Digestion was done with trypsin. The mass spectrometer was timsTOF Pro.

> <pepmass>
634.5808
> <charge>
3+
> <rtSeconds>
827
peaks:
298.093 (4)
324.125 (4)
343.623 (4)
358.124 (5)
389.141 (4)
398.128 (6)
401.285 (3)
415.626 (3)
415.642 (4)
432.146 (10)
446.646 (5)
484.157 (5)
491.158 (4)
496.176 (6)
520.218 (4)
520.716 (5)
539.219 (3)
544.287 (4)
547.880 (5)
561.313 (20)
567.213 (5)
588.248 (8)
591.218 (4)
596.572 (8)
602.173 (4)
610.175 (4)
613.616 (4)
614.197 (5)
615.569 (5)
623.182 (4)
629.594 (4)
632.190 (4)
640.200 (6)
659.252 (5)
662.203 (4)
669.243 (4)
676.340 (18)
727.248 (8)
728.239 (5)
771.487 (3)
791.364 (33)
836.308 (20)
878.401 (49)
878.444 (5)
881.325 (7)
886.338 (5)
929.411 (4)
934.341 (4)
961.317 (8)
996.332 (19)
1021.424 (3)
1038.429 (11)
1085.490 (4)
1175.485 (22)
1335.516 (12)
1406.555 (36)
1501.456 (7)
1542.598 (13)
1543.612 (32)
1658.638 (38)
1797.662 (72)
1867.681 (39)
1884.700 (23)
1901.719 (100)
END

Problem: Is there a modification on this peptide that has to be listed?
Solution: Yes, specifically carbamidomethylation on C6, carbamidomethylation on C8 and carbamidomethylation on C12.

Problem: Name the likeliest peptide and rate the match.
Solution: NEDHAC[Carbamidomethyl]HC[Carbamidomethyl]SDDC[Carbamidomethyl]LLR (confidence 0.99)

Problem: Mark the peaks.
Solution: 401.285 = y3 | 561.313 = y4 | 676.340 = y5 | 791.364 = y6 | 878.401 = y7 | 1038.429 = y8 | 1175.485 = y9 | 588.248 = y9^2+ | 1335.516 = y10 | 1406.555 = y11 | 1543.612 = y12 | 1658.638 = y13 | 496.176 = b4 | 567.213 = b5 | 727.248 = b6 | 1501.456 = b12 | 544.287 = y4-17 | 659.252 = y10-18^2+ | 662.203 = b11-18^2+ | 539.219 = a5 | 1901.719 = prec | 298.093 = internal C[Carbamidomethyl]H | 484.157 = internal DHAC[Carbamidomethyl]

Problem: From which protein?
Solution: Ectonucleotide pyrophosphatase/phosphodiesterase family member 2 isoform X1 (enpp2l, A0A6P6LXC1, Carassius auratus), residues 130 to 144 (other genes whose proteins hold it: 2).

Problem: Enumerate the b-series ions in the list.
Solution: b4, b5, b6 and b12.